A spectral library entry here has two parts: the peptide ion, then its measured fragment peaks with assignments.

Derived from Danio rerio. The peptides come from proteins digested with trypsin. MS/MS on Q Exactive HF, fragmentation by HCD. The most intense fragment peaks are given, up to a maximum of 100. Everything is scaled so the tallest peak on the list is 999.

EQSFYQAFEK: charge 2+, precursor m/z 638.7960
• 147.11/91 "y1"
• 168.86/60
• 187.11/90
• 200.14/75
• 212.10/73
• 215.10/85
• 216.03/60
• 216.05/999
• 240.00/69
• 240.10/183 "b2-H2O"
• 249.16/104
• 258.11/77 "b2"
• 304.00/210
• 305.68/59
• 327.13/174 "b3-H2O"
• 341.22/288
• 371.07/56
• 411.84/57
• 423.23/92 "y3"
• 456.18/69
• 494.26/194 "y4"
• 605.30/116 "y5-NH3"
• 622.32/134 "y5"
• 702.37/127
• 785.38/341 "y6"
• 932.44/76 "y7"
• 933.46/145
• 934.52/77
• 1019.48/318 "y8"
How sure: confident

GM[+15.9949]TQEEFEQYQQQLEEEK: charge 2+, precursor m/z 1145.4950
• 140.80/92
• 147.11/147 "y1"
• 147.16/131
• 188.04/186
• 216.73/999
• 216.75/253
• 276.16/214 "y2"
• 303.97/253
• 306.11/129 "b3"
• 387.19/147 "y3-H2O"
• 405.19/130 "y3"
• 512.76/106
• 534.24/406 "y4"
• 534.44/110
• 563.21/228 "b5"
• 647.32/319 "y5"
• 768.69/162
• 775.38/273 "y6"
• 929.09/114
• 1031.50/209 "y8"
• 1194.55/412 "y9"
• 1322.62/283 "y10"
• 1324.60/139
• 1451.66/244 "y11"
• 1452.66/248 "y11 M+1"
• 1598.72/328 "y12"
• 1599.75/270
• 1727.75/175 "y13"
• 1857.80/160
• 1869.82/135
• 2265.55/124
How sure: confident

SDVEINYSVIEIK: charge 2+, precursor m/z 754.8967
• 147.11/330 "y1"
• 159.09/922
• 197.21/148
• 199.11/215
• 201.09/157
• 201.13/164 "internal VE-CO"
• 203.07/233 "b2"
• 229.12/429 "internal VE"
• 260.20/185 "y2"
• 302.13/370 "b3"
• 304.00/999
• 351.39/160
• 355.29/169
• 383.21/181
• 431.18/780 "b4"
• 502.32/247 "y4"
• 599.67/181
• 640.78/164
• 672.32/164
• 676.59/174
• 688.43/309 "y6"
• 691.07/199
• 702.34/189
• 827.39/226
• 851.48/348 "y7"
• 884.42/464
• 886.45/190
• 965.53/996 "y8"
• 1062.56/173
• 1070.49/220
• 1078.61/672 "y9"
• 1207.66/542 "y10"
How sure: confident

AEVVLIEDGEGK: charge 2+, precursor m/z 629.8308
• 147.11/392 "y1"
• 159.11/202
• 165.05/181
• 171.15/177
• 173.09/430 "a2"
• 183.15/431
• 199.18/316
• 201.09/999 "b2"
• 211.15/237
• 227.10/155
• 233.16/164
• 254.16/249
• 261.16/212
• 300.15/679 "b3"
• 303.97/316
• 304.01/363
• 315.20/835
• 346.18/267
• 399.22/319 "b4"
• 422.72/169
• 423.22/175
• 445.23/175
• 480.25/351 "y9++"
• 508.74/166
• 548.31/215
• 564.31/356
• 612.10/268
• 634.27/518 "y6"
• 648.78/190
• 690.02/305
• 691.35/568
• 706.90/165
• 747.35/836 "y7"
• 748.37/464
• 756.42/475
• 764.41/428
• 774.38/271
• 792.40/424
• 860.44/854 "y8"
• 872.29/176
• 885.47/767
• 959.51/522 "y9"
• 1046.54/184
• 1058.56/222
• 1095.60/464
• 1214.81/186
How sure: confident

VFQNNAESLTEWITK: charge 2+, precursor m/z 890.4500
• 147.11/127 "y1"
• 165.10/118
• 173.13/175
• 183.11/118
• 217.87/999
• 219.15/157 "a2"
• 248.16/242 "y2"
• 303.99/256
• 324.41/131
• 360.03/140
• 375.20/147 "b3"
• 547.32/182 "y4"
• 586.25/148 "b5-NH3"
• 758.37/195 "y13-H2O++"
• 758.87/200 "y13-NH3++"
• 777.41/154 "y6"
• 837.81/123
• 853.82/129
• 977.53/378 "y8"
• 1007.54/124
• 1008.55/155
• 1106.58/290 "y9"
• 1177.62/189 "y10"
• 1291.66/160 "y11"
• 1405.68/235 "y12"
• 1535.80/155
How sure: confident